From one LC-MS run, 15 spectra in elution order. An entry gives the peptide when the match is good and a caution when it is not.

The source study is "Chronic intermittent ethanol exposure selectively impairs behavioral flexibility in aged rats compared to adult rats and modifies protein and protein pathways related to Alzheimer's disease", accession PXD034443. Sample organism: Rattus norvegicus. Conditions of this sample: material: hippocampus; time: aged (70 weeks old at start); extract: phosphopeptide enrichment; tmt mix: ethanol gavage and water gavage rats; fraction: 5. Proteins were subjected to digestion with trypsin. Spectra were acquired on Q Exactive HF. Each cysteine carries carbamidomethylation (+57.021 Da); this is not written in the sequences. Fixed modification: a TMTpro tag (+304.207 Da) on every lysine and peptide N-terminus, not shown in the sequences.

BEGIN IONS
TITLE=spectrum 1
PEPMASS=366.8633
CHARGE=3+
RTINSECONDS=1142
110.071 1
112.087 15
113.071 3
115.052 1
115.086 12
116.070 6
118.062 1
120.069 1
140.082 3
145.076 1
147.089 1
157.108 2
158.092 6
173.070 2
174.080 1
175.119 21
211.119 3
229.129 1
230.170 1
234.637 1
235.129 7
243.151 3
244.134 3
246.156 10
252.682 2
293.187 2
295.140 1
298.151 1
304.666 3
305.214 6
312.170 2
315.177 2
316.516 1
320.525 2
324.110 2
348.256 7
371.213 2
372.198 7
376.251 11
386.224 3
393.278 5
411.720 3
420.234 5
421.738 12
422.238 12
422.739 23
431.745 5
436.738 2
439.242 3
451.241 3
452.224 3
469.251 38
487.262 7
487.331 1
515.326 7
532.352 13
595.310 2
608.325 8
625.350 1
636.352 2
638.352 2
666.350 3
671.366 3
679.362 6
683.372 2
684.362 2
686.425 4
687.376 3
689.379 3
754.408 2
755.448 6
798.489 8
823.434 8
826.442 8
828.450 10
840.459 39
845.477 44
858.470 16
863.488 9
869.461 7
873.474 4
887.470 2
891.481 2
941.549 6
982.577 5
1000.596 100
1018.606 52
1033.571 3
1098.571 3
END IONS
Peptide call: ARPGS(ph)AR, probability 0.95
Precursor error: +1.2 ppm
Measured neutral mass: 1097.568 Da
Order taken from the database: P3-G4
What each peak is:
imm. R-NH3 112.087
y1-H2O 157.108
y1-NH3 158.092
y1 175.119
y2-NH3 229.129
y5-H3PO4++ 235.129
y2 246.156
tag ion 305.214
y3-H3PO4 315.177
a1 348.256
y4-H3PO4 372.198
b1 376.251
y5-H3PO4 469.251
b2-NH3 515.326
b2 532.352
y6-H3PO4 625.350
b4 686.425
b5-H3PO4 755.448
precursor 1098.571

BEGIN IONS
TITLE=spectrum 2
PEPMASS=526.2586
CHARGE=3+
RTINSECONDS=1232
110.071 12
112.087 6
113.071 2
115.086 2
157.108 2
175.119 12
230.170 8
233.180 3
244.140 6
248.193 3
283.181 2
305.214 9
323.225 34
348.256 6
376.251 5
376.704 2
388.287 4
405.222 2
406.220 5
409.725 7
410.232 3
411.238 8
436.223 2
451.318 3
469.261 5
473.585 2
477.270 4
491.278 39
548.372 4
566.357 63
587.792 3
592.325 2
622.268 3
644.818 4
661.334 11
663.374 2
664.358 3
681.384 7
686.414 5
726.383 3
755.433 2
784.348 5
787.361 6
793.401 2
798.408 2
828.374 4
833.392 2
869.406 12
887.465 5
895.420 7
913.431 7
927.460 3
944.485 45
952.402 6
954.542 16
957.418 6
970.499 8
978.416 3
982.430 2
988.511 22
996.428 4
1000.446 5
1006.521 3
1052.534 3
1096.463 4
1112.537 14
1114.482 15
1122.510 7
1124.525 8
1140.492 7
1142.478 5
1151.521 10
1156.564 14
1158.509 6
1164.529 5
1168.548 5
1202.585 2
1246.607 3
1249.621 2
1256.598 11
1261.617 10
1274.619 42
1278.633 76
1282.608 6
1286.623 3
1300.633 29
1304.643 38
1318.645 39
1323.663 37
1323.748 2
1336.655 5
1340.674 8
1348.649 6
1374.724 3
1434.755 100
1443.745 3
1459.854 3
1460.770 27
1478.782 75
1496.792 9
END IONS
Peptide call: no reliable match
Measured neutral mass: 1575.754 Da

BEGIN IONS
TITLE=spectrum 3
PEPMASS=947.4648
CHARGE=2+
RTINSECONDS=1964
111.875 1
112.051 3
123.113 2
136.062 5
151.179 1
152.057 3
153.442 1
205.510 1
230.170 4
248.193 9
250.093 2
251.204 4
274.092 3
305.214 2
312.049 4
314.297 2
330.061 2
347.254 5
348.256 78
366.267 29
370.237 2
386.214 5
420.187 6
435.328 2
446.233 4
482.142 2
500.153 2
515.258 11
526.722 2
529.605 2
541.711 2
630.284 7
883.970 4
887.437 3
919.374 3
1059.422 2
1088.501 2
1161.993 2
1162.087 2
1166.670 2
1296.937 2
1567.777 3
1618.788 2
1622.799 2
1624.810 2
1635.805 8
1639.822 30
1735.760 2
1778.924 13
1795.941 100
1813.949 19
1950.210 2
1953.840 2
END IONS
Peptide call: KAS(ph)SSDDEGGPR, probability 0.85; else other, probability 0.15
Precursor error: +1.3 ppm
Measured neutral mass: 1892.915 Da
Order taken from the database: K1-S3, S4-D6, G9-R12
What each peak is:
tag ion 305.214
y4 386.214
y5 515.258
y6 630.284
y9 919.374
y11-H3PO4 1059.422
b6-H3PO4 1166.670

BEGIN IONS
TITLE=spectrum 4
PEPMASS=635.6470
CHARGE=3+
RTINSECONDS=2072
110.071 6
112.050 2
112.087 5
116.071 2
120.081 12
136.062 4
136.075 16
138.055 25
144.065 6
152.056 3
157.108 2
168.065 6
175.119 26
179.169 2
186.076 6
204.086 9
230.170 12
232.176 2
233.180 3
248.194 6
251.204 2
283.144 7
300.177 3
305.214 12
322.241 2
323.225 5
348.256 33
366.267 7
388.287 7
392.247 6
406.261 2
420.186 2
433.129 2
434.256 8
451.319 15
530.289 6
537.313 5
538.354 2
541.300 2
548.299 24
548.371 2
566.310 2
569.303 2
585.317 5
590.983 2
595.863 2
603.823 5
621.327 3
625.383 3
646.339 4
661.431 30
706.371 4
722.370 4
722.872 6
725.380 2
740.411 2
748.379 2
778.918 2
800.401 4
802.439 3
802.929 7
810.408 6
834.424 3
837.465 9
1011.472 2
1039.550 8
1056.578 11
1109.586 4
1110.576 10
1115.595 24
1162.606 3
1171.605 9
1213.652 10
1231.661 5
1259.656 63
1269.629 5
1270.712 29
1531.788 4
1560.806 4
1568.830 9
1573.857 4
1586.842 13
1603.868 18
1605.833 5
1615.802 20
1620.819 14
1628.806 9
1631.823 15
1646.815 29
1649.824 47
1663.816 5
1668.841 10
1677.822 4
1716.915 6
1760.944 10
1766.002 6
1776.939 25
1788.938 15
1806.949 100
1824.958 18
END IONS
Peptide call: no reliable match
Measured neutral mass: 1903.919 Da

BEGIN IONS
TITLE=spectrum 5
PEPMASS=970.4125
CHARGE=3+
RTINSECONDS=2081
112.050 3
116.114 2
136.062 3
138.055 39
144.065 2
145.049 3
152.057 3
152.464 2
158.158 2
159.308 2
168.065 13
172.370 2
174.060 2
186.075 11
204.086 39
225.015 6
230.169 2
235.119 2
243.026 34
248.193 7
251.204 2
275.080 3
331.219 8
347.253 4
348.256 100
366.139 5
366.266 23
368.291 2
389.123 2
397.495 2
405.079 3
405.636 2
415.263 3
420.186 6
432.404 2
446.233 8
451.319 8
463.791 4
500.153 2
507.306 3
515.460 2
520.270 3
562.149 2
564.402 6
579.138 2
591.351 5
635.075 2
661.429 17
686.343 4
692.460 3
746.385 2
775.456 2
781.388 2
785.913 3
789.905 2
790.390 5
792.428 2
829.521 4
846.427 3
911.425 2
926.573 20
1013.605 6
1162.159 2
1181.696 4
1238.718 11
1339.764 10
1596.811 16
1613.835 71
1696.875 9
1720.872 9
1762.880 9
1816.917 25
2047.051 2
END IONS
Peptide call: unassigned
Measured neutral mass: 2908.216 Da

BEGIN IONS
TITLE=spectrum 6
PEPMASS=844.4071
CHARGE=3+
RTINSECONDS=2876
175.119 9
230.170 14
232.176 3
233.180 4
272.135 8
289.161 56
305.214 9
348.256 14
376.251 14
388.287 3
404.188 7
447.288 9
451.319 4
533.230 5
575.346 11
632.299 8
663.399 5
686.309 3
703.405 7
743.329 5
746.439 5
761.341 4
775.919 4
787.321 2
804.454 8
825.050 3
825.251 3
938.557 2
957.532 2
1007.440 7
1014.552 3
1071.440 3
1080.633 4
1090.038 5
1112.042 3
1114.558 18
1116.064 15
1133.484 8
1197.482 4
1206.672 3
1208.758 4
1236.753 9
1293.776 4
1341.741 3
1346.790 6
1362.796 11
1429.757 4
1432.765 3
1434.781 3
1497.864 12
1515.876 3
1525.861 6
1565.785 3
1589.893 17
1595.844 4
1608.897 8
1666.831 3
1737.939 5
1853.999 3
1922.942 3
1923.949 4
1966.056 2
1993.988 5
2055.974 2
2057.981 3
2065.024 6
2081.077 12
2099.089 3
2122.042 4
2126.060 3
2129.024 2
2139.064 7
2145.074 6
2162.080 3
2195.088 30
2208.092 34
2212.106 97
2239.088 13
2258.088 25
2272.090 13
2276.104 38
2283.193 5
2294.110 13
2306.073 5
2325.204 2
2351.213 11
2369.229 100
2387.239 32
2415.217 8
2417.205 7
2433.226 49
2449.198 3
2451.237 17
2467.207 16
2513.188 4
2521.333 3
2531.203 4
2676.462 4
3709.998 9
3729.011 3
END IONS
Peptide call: AAQQTKGS(ph)YM(ox)EVEDNR, probability 0.99
Precursor error: -1.0 ppm
Measured neutral mass: 2530.199 Da
Order taken from the database: Y9-M10
What each peak is:
y1 175.119
y2-NH3 272.135
y2 289.161
tag ion 305.214
a1 348.256
b1 376.251
y3 404.188
b2 447.288
y4 533.230
b3 575.346
y5 632.299
b4 703.405
y6-H2O 743.329
y6 761.341
b5 804.454
y8-CH4SO 1007.440
y8 1071.440
y10-H3PO4 1197.482
a6 1208.758
b6 1236.753
b7 1293.776
b8-H3PO4 1362.796
b9-H3PO4 1525.861
y15-H3PO4 2057.981
b14-H3PO4 2145.074
precursor 2531.203

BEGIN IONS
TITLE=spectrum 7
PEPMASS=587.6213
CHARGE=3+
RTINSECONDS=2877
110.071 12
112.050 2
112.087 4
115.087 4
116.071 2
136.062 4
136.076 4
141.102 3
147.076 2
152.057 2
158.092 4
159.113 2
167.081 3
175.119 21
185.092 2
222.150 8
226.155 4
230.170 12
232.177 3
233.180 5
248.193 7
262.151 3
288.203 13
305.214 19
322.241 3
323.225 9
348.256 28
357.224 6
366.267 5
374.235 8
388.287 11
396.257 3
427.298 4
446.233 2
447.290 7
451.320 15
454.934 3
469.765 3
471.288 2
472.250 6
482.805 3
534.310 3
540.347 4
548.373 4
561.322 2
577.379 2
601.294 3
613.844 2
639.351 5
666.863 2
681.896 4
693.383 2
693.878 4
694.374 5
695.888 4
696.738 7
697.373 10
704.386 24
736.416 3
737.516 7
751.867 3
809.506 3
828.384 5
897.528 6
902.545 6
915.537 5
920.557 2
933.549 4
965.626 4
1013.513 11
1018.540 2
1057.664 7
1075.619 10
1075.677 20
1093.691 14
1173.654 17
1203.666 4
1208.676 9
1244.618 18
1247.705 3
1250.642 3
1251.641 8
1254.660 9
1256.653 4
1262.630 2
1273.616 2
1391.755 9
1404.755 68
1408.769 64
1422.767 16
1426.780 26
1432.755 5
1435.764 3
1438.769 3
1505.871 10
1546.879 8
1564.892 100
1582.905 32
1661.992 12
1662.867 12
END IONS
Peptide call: no confident match
Measured neutral mass: 1759.842 Da

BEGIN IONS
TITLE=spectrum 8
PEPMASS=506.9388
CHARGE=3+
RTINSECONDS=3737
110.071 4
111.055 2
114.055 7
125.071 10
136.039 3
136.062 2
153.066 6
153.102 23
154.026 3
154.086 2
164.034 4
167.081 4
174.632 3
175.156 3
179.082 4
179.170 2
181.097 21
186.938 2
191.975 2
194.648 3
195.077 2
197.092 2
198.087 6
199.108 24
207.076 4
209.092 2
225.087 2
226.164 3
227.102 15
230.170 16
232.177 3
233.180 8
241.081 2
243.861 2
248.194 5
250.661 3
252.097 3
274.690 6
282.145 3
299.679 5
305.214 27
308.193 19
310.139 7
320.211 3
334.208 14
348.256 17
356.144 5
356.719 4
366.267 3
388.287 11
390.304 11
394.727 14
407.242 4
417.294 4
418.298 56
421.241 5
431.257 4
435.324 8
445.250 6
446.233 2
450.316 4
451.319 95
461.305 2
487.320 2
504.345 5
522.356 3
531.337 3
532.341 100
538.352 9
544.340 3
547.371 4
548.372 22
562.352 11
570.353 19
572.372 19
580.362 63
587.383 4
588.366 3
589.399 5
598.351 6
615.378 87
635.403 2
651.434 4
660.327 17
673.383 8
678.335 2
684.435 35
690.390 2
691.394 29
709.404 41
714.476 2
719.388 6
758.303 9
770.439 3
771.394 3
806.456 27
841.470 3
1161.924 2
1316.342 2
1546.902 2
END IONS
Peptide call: LNT(ph)PEEK, probability 0.90
Precursor error: -2.8 ppm
Measured neutral mass: 1517.795 Da
Order taken from the database: none
What each peak is:
int(PE-CO) 199.108
int(PE-H2O) 209.092
y1++ 226.164
int(PE) 227.102
tag ion 305.214
int(PEE) 356.144
a1 390.304
y4-H2O++ 394.727
b1 418.298
y5-H3PO4++ 445.250
y1 451.319
a2 504.345
b2 532.341
y2-H2O 562.352
y2 580.362
b3-H3PO4 615.378
y3-H2O 691.394
y3 709.404
y4 806.456
b5-H3PO4 841.470

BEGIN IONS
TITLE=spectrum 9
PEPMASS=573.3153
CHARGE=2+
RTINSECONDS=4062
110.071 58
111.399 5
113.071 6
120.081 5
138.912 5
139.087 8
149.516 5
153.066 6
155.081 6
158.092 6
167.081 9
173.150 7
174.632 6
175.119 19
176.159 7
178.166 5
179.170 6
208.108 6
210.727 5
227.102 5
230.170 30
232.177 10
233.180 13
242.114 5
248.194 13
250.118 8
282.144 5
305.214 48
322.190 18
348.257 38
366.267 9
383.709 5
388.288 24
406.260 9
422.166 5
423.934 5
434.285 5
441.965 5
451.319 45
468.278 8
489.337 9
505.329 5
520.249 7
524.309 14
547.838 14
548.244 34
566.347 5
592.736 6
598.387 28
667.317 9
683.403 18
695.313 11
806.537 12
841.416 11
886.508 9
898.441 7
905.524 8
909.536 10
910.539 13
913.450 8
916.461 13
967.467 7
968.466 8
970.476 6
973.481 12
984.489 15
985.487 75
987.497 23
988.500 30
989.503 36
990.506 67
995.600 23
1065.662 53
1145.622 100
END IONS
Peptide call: none found
Measured neutral mass: 1144.616 Da

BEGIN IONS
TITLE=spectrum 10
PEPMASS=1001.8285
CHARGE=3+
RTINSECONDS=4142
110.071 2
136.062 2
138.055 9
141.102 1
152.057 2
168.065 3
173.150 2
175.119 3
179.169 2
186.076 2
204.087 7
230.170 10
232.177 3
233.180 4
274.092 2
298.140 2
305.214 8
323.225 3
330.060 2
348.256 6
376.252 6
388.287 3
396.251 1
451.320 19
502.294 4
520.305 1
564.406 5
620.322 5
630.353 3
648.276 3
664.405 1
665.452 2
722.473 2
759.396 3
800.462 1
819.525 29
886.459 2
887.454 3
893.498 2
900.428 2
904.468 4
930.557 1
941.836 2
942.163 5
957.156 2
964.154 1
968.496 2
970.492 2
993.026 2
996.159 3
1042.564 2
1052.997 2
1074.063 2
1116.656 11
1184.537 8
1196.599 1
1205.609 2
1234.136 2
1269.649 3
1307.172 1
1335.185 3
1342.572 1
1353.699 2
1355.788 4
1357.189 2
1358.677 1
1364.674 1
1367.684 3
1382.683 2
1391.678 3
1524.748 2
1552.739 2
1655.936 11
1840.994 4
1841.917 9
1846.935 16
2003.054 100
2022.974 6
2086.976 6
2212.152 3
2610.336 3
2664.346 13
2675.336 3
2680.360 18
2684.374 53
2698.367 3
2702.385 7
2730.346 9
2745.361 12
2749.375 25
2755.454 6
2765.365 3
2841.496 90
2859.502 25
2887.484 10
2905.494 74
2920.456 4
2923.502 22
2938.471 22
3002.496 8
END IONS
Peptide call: AGS(ph)QEGASM(ox)EGSRPAAPAEPGTLK, probability 0.80; else AGSQEGAS(ph)M(ox)EGSRPAAPAEPGTLK, probability 0.10
Measured neutral mass: 3002.464 Da
What each peak is for the leading candidate:
tag ion 305.214
a1 348.256
b1 376.252
y1 451.320
b3-H3PO4 502.294
y2 564.406
b4-H3PO4 630.353
y3 665.452
y4 722.473
b5-H3PO4 759.396
y5 819.525
b7-H3PO4 887.454
y6-H2O 930.557
precursor-NH3+++ 996.159
y19++ 1074.063
y8 1116.656
y11 1355.788
y14 1655.936
b19-H3PO4 2086.976
y20-CH4SO 2212.152

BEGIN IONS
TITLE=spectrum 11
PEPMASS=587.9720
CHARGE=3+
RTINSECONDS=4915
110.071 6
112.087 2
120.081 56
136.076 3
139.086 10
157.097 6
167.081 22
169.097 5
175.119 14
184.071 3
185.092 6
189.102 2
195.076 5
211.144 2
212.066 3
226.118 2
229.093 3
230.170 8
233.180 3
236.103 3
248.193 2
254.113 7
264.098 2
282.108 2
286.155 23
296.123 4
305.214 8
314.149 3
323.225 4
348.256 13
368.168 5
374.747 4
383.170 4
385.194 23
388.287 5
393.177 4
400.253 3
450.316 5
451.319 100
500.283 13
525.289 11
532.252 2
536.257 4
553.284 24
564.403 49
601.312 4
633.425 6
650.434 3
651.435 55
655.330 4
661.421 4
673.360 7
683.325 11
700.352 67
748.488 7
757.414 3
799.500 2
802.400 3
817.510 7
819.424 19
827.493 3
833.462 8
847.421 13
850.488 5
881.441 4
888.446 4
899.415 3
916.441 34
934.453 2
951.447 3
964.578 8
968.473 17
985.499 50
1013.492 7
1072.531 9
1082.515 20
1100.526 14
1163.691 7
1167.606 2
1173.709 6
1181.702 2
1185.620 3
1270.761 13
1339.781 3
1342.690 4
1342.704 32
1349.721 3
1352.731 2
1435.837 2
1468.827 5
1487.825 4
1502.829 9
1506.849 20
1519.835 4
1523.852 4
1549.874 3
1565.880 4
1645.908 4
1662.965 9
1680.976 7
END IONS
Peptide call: unknown
Measured neutral mass: 1760.894 Da

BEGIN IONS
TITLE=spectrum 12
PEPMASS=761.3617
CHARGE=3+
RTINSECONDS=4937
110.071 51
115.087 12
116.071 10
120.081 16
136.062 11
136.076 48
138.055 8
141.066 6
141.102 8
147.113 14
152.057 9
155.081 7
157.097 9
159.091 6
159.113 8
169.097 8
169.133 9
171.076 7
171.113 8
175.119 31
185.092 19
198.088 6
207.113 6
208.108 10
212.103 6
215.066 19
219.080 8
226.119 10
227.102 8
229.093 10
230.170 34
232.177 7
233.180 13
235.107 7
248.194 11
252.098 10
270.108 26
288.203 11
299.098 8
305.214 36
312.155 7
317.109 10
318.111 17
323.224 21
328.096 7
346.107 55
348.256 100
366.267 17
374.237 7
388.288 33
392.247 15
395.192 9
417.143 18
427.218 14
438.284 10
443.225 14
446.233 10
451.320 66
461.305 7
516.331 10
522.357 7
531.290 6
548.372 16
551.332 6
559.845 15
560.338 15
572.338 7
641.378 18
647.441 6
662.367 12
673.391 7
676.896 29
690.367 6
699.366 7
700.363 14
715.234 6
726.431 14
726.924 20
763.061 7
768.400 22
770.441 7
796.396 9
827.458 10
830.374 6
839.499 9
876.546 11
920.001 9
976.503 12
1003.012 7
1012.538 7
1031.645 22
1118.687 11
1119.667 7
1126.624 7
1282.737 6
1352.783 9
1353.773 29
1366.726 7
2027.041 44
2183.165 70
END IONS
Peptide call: unassigned
Measured neutral mass: 2281.063 Da

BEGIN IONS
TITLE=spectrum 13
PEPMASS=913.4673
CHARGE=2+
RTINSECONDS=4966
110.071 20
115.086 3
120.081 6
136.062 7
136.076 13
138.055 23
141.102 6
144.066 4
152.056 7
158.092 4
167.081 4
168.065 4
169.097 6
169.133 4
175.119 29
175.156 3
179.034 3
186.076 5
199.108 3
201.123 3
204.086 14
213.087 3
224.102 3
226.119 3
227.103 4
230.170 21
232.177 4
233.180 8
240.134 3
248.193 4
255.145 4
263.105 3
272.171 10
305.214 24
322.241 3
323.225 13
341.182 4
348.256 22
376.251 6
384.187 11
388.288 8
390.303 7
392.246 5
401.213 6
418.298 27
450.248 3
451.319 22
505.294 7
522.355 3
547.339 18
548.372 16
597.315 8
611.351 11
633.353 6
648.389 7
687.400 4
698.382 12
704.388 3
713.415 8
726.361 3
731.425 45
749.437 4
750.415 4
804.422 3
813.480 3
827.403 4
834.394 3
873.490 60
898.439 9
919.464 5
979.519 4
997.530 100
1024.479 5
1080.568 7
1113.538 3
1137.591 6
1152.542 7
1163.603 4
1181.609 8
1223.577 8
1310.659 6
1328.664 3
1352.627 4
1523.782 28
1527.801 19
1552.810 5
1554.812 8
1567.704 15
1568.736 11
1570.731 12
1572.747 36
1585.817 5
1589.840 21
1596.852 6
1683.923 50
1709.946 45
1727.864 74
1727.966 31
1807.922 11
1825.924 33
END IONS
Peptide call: LETT(ph)PTTSPLPER, probability 0.95
Precursor error: +0.3 ppm
Measured neutral mass: 1824.920 Da
Order taken from the database: P5-T7, P9-L10, P11-E12
What each peak is:
y1-NH3 158.092
y1 175.119
tag ion 305.214
y6-NH3++ 341.182
y3-NH3 384.187
a1 390.303
y3 401.213
b1 418.298
b2 547.339
y5 611.351
b3 648.389
y6 698.382
b4-H3PO4 731.425
y9-H2O 979.519
y9 997.530
y10-H3PO4 1080.568
y11-H3PO4 1181.609
y12-H3PO4 1310.659
precursor 1825.924

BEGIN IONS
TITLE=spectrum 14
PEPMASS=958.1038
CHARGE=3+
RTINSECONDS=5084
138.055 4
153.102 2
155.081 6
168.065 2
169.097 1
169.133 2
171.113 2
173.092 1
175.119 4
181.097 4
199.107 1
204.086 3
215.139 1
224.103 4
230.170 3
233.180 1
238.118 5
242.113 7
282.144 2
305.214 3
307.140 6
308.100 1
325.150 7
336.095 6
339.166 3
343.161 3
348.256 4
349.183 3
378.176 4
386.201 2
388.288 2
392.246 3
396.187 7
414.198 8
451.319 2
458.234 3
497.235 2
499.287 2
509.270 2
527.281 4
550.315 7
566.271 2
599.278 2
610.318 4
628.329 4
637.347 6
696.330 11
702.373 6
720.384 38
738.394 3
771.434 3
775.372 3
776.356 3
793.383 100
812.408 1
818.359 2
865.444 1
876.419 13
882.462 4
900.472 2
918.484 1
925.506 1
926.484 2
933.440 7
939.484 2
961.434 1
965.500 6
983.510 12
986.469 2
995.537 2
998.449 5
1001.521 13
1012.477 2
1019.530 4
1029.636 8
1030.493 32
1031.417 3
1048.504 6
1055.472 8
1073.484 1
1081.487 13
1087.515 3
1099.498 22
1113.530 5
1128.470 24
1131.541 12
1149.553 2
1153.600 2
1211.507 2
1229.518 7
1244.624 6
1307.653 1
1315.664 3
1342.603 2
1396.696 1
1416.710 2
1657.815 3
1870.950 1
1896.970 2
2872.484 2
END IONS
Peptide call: SGTST(ph)PTTPGSTAITPGT(ph)PPSYSSR, probability 0.95
Precursor error: -0.2 ppm
Measured neutral mass: 2871.290 Da
Order taken from the database: G2-T3, P6-A13, G17-T18, S21-Y22
What each peak is:
int(PG) 155.081
int(PT-CO) 171.113
int(TA) 173.092
y1 175.119
int(PT-H2O) 181.097
int(PT) 199.107
int(IT) 215.139
int(PGS-H2O) 224.103
int(PGS) 242.113
int(PPS) 282.144
tag ion 305.214
int(PGT(ph)) 336.095
int(TPGS) 343.161
y3 349.183
b1 392.246
int(PGSTA) 414.198
int(PGSTAI) 527.281
b3 550.315
y11-H3PO4++ 566.271
y5 599.278
b4 637.347
y6 696.330
b5-H3PO4 720.384
y7-H2O 775.372
y7-NH3 776.356
y7 793.383
b5 818.359
y8-H3PO4 876.419
b7-H3PO4 918.484
y9-H3PO4 933.440
b7-H2O 998.449
b8-H3PO4 1019.530
y10-H3PO4 1030.493
y9 1031.417
b8-H2O 1099.498
y10 1128.470
y11-H3PO4 1131.541
y11-H2O 1211.507
y11 1229.518
y12-H3PO4 1244.624
y13-H3PO4 1315.664
y12 1342.603
y14-H3PO4 1416.710
y17-H3PO4 1657.815

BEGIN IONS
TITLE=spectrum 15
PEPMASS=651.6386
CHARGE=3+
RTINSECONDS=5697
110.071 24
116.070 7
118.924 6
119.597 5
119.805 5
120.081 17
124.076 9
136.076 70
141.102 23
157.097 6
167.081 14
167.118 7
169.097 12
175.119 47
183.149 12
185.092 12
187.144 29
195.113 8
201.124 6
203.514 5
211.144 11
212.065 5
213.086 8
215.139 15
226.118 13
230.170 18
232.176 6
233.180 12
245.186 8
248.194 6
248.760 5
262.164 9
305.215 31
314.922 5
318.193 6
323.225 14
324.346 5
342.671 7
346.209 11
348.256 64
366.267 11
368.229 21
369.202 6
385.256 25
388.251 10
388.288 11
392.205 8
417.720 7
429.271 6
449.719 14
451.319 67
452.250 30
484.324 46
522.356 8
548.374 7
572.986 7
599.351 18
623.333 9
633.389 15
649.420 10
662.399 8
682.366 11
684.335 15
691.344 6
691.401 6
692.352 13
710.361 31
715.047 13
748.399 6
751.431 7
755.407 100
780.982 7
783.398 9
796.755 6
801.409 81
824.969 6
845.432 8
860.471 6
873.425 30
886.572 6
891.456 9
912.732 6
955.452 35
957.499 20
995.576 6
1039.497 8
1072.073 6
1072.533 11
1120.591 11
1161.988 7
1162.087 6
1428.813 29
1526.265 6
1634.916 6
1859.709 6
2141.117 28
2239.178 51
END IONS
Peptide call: M(ox)YS(ph)VDGVSDDVPIR, probability 0.99
Precursor error: +0.9 ppm
Measured neutral mass: 1951.894 Da
Order taken from the database: Y2-V4, G6-V7, S8-D9, P12-I13
What each peak is:
imm. Y 136.076
y1 175.119
tag ion 305.215
y3-NH3 368.229
y3 385.256
y7-H2O++ 392.205
b1 452.250
y4 484.324
y5 599.351
b3-H3PO4 684.335
b4-H3PO4 783.398
y7 801.409
b6-H3PO4 955.452
y9 957.499
y10 1072.533